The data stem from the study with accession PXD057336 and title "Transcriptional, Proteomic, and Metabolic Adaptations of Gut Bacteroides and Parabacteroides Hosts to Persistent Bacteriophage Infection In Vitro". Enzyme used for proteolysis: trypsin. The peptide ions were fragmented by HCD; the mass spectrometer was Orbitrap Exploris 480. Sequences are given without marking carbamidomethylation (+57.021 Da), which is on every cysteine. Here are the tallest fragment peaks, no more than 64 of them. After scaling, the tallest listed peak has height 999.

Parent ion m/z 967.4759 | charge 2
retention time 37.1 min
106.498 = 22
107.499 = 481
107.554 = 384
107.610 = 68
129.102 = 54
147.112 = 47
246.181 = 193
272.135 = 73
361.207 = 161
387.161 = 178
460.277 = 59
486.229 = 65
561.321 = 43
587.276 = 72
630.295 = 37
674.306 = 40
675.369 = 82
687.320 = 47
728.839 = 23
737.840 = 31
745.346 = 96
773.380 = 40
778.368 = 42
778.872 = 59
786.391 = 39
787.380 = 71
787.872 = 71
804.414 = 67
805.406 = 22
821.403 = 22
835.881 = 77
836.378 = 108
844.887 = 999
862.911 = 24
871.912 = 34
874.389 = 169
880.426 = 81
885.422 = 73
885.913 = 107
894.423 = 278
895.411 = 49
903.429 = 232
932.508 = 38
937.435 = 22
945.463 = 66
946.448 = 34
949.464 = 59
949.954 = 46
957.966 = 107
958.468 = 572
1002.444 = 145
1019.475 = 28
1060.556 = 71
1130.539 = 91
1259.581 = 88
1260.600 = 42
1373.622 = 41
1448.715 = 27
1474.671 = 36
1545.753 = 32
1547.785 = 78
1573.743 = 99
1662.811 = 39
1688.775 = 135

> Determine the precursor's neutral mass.
It is 1932.937 Da, since (m/z − 1.00728) × 2 gives that value.

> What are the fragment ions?
y1-H2O (129.102); y1 (147.112); y2 (246.181); b2 (272.135); y3 (361.207); b3 (387.161); y4 (460.277); b4 (486.229); y5 (561.321); b5 (587.276); b11^2+ (630.295); b6 (674.306); y6 (675.369); b12^2+ (687.320); b13-H2O^2+ (728.839); b13^2+ (737.840); b7 (745.346); b14-H2O^2+ (778.368); b14-H2O^2+ M+1 (778.872); y7-H2O (786.391); b14^2+ (787.380); y7 (804.414); b15-H2O^2+ (835.881); b15-NH3^2+ (836.378); b15^2+ (844.887); b8 (874.389); y16-H2O^2+ (880.426); b16-H2O^2+ (885.422); b16-NH3^2+ (885.913); b16^2+ (894.423); y8 (932.508); parent-H2O^2+ (958.468); b9 (1002.444); y9 (1060.556); b10 (1130.539); b11 (1259.581); b12 (1373.622); y13 (1448.715); b13 (1474.671); a14 (1545.753); y14 (1547.785); b14 (1573.743); y15 (1662.811); b15 (1688.775)

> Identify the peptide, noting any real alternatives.
RDDVTSAEQKENTVDVK (prob. 0.99)

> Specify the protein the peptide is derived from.
ATP synthase subunit a (atpB, A0A6N2U3H5, Bacteroides intestinalis), residues 39 to 55.